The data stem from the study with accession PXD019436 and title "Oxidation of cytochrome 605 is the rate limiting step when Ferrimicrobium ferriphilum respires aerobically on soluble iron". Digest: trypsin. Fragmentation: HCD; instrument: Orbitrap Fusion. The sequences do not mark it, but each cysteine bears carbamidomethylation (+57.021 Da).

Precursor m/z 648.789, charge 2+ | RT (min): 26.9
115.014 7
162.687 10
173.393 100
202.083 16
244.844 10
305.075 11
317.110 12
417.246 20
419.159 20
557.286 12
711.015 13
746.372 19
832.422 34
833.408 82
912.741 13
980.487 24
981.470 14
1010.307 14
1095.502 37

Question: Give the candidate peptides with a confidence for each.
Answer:
1. SNDFSDDVIQ[+0.9840]R (95%)

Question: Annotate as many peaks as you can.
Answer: y3 +IQ[+0.9840]R 417.246 | y6 +DDV 746.372 | y7 +S 833.408 | y8 +F 980.487 | y9 +D 1095.502 | b2 +SN 202.083 | b3 +D 317.110